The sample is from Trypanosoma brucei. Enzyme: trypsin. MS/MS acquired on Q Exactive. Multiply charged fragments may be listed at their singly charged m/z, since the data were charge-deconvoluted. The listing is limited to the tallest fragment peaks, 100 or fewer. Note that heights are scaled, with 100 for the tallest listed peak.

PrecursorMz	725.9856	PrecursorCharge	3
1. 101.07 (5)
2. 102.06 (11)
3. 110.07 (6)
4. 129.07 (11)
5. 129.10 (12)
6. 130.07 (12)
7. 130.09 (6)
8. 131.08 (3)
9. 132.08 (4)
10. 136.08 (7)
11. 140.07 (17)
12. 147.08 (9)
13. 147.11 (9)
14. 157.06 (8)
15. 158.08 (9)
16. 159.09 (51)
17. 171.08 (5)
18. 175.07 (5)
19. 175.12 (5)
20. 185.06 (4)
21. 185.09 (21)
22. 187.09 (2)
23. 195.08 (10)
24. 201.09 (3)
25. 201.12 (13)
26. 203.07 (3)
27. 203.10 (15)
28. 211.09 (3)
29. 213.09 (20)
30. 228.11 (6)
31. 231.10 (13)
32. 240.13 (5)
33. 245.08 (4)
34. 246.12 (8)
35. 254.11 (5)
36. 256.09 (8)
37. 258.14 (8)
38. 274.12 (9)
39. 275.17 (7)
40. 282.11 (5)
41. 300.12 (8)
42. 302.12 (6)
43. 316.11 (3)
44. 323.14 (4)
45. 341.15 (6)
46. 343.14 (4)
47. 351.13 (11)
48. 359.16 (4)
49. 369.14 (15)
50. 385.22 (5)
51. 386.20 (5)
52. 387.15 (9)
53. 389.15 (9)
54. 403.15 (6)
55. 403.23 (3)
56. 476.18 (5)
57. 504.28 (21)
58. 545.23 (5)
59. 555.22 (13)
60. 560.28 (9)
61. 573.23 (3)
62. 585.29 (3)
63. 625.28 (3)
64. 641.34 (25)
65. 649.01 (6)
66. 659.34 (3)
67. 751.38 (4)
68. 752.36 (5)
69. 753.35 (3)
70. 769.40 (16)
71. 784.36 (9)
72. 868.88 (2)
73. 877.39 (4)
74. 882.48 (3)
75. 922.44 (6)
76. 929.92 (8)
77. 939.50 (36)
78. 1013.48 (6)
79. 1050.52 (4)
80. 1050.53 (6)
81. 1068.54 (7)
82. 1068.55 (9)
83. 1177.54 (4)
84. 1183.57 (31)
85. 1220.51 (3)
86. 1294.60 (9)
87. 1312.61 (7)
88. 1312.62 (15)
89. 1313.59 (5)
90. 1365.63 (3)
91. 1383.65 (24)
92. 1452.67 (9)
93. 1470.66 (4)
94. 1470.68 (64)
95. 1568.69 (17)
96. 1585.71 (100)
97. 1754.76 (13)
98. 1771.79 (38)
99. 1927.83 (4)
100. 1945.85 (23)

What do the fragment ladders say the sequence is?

The uncharged mass of the precursor at m/z 725.9856 (3+) is 2174.935 Da.

The y series is read from the C-terminus and starts from water plus a proton (19.018):
y1 147.11: +128.09 = K
y2 275.17: +128.06 = Q
y3 403.23: +128.06 = Q
y4 504.28: +101.05 = T
y5 641.34: +137.06 = H
y6 769.40: +128.06 = Q
y7 882.48: +113.08 = L/I
y8 939.50: +57.02 = G
y9 1068.54: +129.04 = E
y10 1183.57: +115.03 = D
y11 1312.61: +129.04 = E
y12 1383.65: +71.04 = A
y13 1470.68: +87.03 = S
y14 1585.71: +115.03 = D
y15 1771.79: +186.08 = W
y17 1945.85: +174.06 = tentatively S + S
The gap from the last y ion to the whole peptide (MH+) is 230.09, which corresponds to possibly E + T, or M + V (order not shown)

From these steps alone: <gap 230.09><gap 174.06>WDSAEDEGLQHTQQK. Read L as L or I.

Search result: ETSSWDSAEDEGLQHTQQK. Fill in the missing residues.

- ET: calculated 230.090, observed 230.09
- SS: calculated 174.064, observed 174.06
Its calculated mass is 2174.935 Da, and the precursor gives 2174.935.

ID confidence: very high, 99%
Annotation:
mz,ion
147.11,y1
275.17,y2
403.23,y3
504.28,y4
641.34,y5
769.40,y6
882.48,y7
939.50,y8
1068.54,y9
1183.57,y10
1312.61,y11
1383.65,y12
1470.68,y13
1585.71,y14
1771.79,y15
929.92,y16(2+)
1945.85,y17
231.10,b2
129.10,y1-18
130.09,y1-17
258.14,y2-17
385.22,y3-18
386.20,y3-17
751.38,y6-18
752.36,y6-17
1050.53,y9-18
1294.60,y11-18
1365.63,y12-18
1452.67,y13-18
1568.69,y14-17
784.36,y14-18(2+)
1754.76,y15-17
877.39,y15-18(2+)
1927.83,y17-18
213.09,b2-18
300.12,b3-18
387.15,b4-18
573.23,b5-18
102.06,a1
203.10,a2
147.08,internal SS-28
157.06,internal SS-18
175.07,internal SS
185.06,internal DS-18
201.09,internal AE
203.07,internal DS
245.08,internal ED
316.11,internal AED
389.15,internal SWD
403.15,internal DSAE
476.18,internal SSWD
101.07,Q immonium
110.07,H immonium
159.09,W immonium